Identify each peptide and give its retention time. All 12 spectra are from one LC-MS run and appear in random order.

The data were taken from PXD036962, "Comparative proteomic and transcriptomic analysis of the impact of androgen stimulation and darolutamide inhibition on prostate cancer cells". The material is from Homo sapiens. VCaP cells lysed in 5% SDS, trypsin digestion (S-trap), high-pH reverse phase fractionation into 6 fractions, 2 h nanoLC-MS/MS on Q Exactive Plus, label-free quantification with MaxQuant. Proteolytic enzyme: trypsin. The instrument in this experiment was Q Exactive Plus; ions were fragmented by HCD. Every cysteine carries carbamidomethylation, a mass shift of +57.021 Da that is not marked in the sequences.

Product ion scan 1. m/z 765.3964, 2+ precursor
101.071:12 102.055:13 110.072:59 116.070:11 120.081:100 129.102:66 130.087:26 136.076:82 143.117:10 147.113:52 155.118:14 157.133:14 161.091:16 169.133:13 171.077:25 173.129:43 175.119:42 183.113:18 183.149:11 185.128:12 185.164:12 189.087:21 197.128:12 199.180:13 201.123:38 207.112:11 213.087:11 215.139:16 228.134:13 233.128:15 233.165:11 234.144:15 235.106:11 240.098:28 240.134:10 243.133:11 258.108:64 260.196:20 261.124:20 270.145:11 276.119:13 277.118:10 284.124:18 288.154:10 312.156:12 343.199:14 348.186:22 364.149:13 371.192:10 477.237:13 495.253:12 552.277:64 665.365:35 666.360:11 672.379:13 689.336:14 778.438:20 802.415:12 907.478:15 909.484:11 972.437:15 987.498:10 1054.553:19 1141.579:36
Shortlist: {"TSSISFEILGFNSK": 0.99}
Matched peaks: 102.055 is Imm-E, 120.081 is Imm-F, 129.102 is y1-H2O, 130.087 is y1-NH3, 147.113 is y1, 161.091 is a2, 171.077 is b2-H2O, 173.129 is internal SI-CO, 183.113 is internal SI-H2O, 189.087 is b2, 201.123 is internal SI, 207.112 is internal SF-CO, 215.139 is internal EI-CO, 234.144 is y2, 235.106 is internal SF, 243.133 is internal EI, 258.108 is b3-H2O, 270.145 is internal SSI-H2O, 276.119 is b3, 277.118 is internal FE, 288.154 is internal SSI, 348.186 is y3, 364.149 is internal SFE, 371.192 is b4-H2O, 477.237 is y4-H2O, 495.253 is y4, 552.277 is y5, 665.365 is y6, 778.438 is y7, 907.478 is y8, 1054.553 is y9, 1141.579 is y10
tR = 82.5 min

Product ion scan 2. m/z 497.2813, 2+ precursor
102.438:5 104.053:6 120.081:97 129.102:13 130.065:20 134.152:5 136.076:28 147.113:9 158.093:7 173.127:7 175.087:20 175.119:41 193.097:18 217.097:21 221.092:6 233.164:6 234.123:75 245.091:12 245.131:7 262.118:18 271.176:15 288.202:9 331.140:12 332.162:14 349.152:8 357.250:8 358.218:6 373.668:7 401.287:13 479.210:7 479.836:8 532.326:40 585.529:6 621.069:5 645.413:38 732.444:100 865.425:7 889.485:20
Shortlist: {"NFSLMLLR": 0.99}
Matched peaks: 104.053 is Imm-M, 120.081 is Imm-F, 158.093 is y1-NH3, 175.119 is y1, 234.123 is a2, 245.091 is b2-NH3, 245.131 is internal LM, 262.118 is b2, 271.176 is y2-NH3, 288.202 is y2, 331.140 is b3-H2O, 332.162 is internal SLM, 349.152 is b3, 358.218 is internal LML, 401.287 is y3, 532.326 is y4, 645.413 is y5, 732.444 is y6
tR = 81.1 min

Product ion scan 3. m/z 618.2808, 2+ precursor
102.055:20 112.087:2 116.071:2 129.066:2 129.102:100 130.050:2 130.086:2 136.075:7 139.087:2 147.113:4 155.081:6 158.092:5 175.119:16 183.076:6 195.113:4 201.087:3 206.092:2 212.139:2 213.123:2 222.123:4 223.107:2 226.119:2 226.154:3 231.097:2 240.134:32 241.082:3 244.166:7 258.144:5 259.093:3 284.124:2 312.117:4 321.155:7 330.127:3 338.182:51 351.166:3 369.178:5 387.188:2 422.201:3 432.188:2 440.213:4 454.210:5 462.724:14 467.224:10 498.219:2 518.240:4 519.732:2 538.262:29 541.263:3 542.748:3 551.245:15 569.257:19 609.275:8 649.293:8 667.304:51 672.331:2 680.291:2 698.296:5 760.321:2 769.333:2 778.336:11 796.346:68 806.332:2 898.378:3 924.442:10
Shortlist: {"[Gln->pyro-Glu]-QAEKEEAEYR": 0.99}
Matched peaks: 102.055 is Imm-E, 112.087 is Imm-R-NH3, 136.075 is Imm-Y, 155.081 is a2, 158.092 is y1-NH3, 175.119 is y1, 183.076 is b2, 201.087 is internal AE, 231.097 is internal EE-CO, 240.134 is internal EK-H2O, 241.082 is internal EE-H2O, 258.144 is internal EK, 259.093 is internal EE, 284.124 is a3, 312.117 is b3, 321.155 is y2-NH3, 330.127 is internal EEA, 338.182 is y2, 369.178 is internal EKE-H2O, 387.188 is internal EKE, 422.201 is b4-H2O, 440.213 is b4, 454.210 is y7-NH3(2+), 462.724 is y7(2+), 467.224 is y3, 518.240 is y8-H2O(2+), 538.262 is y4, 541.263 is a5, 551.245 is b5-H2O, 569.257 is b5, 609.275 is prec-H2O(2+), 649.293 is y5-H2O, 667.304 is y5, 680.291 is b6-H2O, 698.296 is b6, 769.333 is b7, 778.336 is y6-H2O, 796.346 is y6, 898.378 is b8, 924.442 is y7
tR = 28.5 min

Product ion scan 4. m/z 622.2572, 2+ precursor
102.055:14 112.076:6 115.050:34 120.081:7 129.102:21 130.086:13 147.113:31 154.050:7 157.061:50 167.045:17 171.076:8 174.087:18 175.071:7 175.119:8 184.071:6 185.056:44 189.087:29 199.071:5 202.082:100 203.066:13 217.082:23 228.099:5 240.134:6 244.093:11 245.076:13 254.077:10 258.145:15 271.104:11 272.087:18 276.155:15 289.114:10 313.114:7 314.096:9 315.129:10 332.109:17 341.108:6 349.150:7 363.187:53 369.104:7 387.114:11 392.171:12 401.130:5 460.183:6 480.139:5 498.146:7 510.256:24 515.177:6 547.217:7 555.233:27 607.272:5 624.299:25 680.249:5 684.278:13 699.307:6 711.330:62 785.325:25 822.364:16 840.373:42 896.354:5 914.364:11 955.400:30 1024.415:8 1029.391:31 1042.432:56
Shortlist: {"SNSDESNFSEK": 0.99}
Matched peaks: 102.055 is Imm-E, 120.081 is Imm-F, 129.102 is y1-H2O, 130.086 is y1-NH3, 147.113 is y1, 174.087 is a2, 175.071 is internal SD-CO, 184.071 is b2-H2O, 185.056 is b2-NH3, 202.082 is b2, 203.066 is internal SD, 245.076 is internal DE, 258.145 is y2-H2O, 271.104 is b3-H2O, 272.087 is b3-NH3, 276.155 is y2, 289.114 is b3, 349.150 is internal SNF, 363.187 is y3, 387.114 is b4-NH3, 510.256 is y4, 515.177 is b5-H2O, 607.272 is y5-NH3, 624.299 is y5, 711.330 is y6, 822.364 is y7-H2O, 840.373 is y7, 955.400 is y8, 1024.415 is y9-H2O, 1042.432 is y9
Likely interfering peptide: SEDETEYGCR (2+, m/z 623.24): 175.119 is y1, 217.082 is b2, 332.109 is b3, 392.171 is y3, 555.233 is y4, 684.278 is y5, 785.325 is y6, 914.364 is y7, 1029.391 is y8
tR = 24.0 min

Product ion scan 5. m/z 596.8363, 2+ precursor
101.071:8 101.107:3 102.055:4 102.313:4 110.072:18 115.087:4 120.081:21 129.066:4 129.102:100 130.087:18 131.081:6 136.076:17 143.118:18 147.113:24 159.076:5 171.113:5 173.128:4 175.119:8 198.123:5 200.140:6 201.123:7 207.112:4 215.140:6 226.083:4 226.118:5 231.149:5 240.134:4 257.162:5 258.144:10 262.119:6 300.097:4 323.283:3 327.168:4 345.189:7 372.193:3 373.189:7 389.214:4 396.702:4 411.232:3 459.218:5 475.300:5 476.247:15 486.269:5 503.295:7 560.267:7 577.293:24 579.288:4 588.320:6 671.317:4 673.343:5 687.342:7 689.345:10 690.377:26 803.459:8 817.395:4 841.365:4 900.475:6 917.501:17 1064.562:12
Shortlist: {"KFNILTSNQK": 0.99}
Matched peaks: 101.071 is Imm-Q, 101.107 is a1, 120.081 is Imm-F, 129.102 is y1-H2O, 130.087 is y1-NH3, 147.113 is y1, 215.140 is internal LT, 257.162 is y2-H2O, 258.144 is y2-NH3, 262.119 is internal FN, 372.193 is y3-NH3, 373.189 is b3-NH3, 389.214 is y3, 459.218 is y4-NH3, 475.300 is a4, 476.247 is y4, 486.269 is b4-NH3, 503.295 is b4, 560.267 is y5-NH3, 577.293 is y5, 588.320 is prec-NH3(2+), 673.343 is y6-NH3, 690.377 is y6, 803.459 is y7, 900.475 is y8-NH3, 917.501 is y8, 1064.562 is y9
tR = 42.8 min

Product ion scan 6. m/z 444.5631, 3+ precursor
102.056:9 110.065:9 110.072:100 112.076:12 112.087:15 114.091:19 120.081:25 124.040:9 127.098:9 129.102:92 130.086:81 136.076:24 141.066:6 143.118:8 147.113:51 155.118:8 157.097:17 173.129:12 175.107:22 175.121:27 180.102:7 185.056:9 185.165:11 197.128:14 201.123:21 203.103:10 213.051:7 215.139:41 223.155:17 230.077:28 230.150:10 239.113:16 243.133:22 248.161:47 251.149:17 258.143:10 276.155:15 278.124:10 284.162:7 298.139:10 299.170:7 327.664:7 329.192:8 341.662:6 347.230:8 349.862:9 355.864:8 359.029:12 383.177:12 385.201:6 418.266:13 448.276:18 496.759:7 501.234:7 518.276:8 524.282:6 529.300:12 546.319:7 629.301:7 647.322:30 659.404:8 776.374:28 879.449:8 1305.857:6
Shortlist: {"TTHLM[Oxidation]FHTVTK": 0.99}
Matched peaks: 110.072 is Imm-H, 120.081 is Imm-F, 129.102 is y1-H2O, 130.086 is y1-NH3, 147.113 is y1, 175.107 is a2, 203.103 is b2, 230.150 is y2-H2O, 248.161 is y2, 347.230 is y3, 448.276 is y4
tR = 32.4 min

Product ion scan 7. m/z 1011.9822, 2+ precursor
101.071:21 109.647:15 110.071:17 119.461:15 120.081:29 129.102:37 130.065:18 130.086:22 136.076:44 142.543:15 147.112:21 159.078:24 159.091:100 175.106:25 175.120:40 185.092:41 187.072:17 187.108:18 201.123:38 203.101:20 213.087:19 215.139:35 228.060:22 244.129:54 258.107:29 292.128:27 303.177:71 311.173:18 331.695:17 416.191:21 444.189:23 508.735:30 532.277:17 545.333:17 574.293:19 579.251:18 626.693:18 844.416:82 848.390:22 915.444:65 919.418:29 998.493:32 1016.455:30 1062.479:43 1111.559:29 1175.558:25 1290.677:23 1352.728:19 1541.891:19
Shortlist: {"DAAWYQLLM[Oxidation]APLSEDQR": 0.99}
Matched peaks: 101.071 is Imm-Q, 136.076 is Imm-Y, 159.078 is a2, 159.091 is Imm-W, 175.120 is y1, 187.072 is b2, 201.123 is internal LS, 258.107 is b3, 292.128 is internal YQ, 303.177 is y2, 416.191 is a4, 444.189 is b4, 844.416 is y7, 848.390 is b7, 915.444 is y8, 998.493 is y9-CH4SO, 1062.479 is y9, 1175.558 is y10
tR = 91.4 min

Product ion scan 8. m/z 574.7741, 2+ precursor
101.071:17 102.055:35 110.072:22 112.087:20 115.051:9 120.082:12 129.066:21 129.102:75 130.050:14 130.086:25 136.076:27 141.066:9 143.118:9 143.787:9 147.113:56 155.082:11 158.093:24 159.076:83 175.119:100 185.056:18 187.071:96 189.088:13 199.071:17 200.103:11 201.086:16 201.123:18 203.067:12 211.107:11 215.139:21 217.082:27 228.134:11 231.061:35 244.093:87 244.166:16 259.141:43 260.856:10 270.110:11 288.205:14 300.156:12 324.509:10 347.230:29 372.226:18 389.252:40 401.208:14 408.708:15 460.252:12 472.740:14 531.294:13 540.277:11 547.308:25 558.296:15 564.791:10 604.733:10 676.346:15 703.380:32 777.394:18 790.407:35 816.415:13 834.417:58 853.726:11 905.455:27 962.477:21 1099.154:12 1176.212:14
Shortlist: {"DAGAGTEAESLK": 0.99}
Matched peaks: 102.055 is Imm-E, 129.102 is y1-H2O, 130.086 is y1-NH3, 147.113 is y1, 159.076 is a2, 187.071 is b2, 200.103 is internal AGA, 244.093 is b3, 347.230 is y3, 408.708 is y8-H2O(2+), 472.740 is y10-H2O(2+), 547.308 is y5, 676.346 is y6, 777.394 is y7, 816.415 is y8-H2O, 834.417 is y8, 905.455 is y9, 962.477 is y10
tR = 31.0 min

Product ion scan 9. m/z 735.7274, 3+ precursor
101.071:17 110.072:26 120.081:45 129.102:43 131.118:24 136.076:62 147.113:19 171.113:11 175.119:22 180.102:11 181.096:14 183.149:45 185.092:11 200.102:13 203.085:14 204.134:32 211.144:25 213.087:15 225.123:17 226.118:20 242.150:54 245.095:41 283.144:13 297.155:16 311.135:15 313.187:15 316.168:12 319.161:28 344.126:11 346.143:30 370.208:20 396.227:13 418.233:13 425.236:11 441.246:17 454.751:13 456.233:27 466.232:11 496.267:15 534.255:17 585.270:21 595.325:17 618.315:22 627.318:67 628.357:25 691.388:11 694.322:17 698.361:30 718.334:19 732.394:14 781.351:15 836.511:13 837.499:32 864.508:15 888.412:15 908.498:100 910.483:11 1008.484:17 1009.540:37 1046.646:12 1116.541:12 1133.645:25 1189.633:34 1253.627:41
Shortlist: {"IQQALTSPLPM[Oxidation]TPILEGSHR": 0.99}
Matched peaks: 101.071 is Imm-Q, 110.072 is Imm-H, 175.119 is y1, 225.123 is b2-NH3, 242.150 is b2, 313.187 is internal QAL, 346.143 is internal PM[Oxidation]T, 370.208 is b3, 441.246 is b4, 454.751 is y8(2+), 456.233 is y4, 496.267 is y9-H2O(2+), 585.270 is y5, 618.315 is y11-H2O(2+), 627.318 is y11(2+), 698.361 is y6, 732.394 is y13(2+), 908.498 is y8, 1009.540 is y9, 1189.633 is y11-CH4SO, 1253.627 is y11
tR = 65.0 min

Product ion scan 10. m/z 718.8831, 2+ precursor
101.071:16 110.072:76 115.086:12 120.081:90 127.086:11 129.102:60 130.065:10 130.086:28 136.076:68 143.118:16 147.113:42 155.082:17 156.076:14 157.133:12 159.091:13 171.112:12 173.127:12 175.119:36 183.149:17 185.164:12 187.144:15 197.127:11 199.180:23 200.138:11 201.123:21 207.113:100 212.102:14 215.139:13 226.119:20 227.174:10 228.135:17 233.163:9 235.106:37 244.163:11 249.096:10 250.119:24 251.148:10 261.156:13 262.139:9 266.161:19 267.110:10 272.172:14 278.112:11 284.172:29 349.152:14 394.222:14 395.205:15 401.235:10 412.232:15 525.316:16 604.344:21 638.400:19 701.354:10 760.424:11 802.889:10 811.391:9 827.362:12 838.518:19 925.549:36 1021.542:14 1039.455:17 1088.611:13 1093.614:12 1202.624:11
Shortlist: {"SFNYSSLLIQHK": 0.99}
Matched peaks: 101.071 is Imm-Q, 110.072 is Imm-H, 120.081 is Imm-F, 129.102 is y1-H2O, 130.086 is y1-NH3, 136.076 is Imm-Y, 147.113 is y1, 173.127 is internal SL-CO, 199.180 is internal LL-CO, 201.123 is internal SL, 207.113 is a2, 227.174 is internal LL, 235.106 is b2, 250.119 is internal NY-CO, 266.161 is y2-H2O, 278.112 is internal NY, 284.172 is y2, 349.152 is b3, 394.222 is y3-H2O, 395.205 is y3-NH3, 412.232 is y3, 525.316 is y4, 638.400 is y5, 838.518 is y7, 925.549 is y8, 1088.611 is y9
tR = 63.2 min

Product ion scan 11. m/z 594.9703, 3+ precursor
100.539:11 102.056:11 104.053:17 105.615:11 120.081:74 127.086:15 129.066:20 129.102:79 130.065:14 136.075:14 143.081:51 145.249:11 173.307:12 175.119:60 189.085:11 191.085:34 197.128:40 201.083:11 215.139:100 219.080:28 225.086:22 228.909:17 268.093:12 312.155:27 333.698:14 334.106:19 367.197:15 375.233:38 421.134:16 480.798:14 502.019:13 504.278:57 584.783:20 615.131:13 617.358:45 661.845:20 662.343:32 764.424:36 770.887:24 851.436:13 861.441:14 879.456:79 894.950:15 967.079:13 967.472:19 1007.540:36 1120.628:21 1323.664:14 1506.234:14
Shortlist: {"EISMSDLKDFLESIR": 0.99}
Matched peaks: 102.056 is a1, 104.053 is Imm-M, 120.081 is Imm-F, 175.119 is y1, 191.085 is internal SM-CO, 215.139 is a2, 219.080 is internal SM, 312.155 is b3-H2O, 334.106 is internal MSD, 375.233 is y3, 421.134 is internal SMSD, 504.278 is y4, 617.358 is y5, 661.845 is y11(2+), 662.343 is y11(2+) M+1, 764.424 is y6, 770.887 is y13(2+), 861.441 is y7-H2O, 879.456 is y7, 1007.540 is y8, 1120.628 is y9
tR = 98.0 min

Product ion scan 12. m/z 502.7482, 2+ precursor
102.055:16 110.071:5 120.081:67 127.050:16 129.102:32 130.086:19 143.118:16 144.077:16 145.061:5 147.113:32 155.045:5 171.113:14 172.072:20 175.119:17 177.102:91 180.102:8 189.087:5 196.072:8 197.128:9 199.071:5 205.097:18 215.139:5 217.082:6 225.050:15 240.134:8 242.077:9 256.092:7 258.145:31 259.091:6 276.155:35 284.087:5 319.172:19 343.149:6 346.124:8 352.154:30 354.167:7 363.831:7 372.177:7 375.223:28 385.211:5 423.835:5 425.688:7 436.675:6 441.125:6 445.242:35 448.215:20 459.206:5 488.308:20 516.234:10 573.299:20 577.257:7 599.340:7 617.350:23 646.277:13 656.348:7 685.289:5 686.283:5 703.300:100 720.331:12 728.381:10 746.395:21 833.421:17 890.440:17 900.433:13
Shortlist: {"NGSEELVEK": 0.99}
Matched peaks: 102.055 is Imm-E, 129.102 is y1-H2O, 130.086 is y1-NH3, 144.077 is a2, 147.113 is y1, 155.045 is b2-NH3, 172.072 is b2, 242.077 is b3-NH3, 258.145 is y2-H2O, 276.155 is y2, 346.124 is internal SEE, 354.167 is internal EEL-H2O, 372.177 is internal EEL, 375.223 is y3, 459.206 is internal SEEL, 488.308 is y4, 599.340 is y5-H2O, 617.350 is y5, 728.381 is y6-H2O, 746.395 is y6, 833.421 is y7, 890.440 is y8
tR = 28.3 min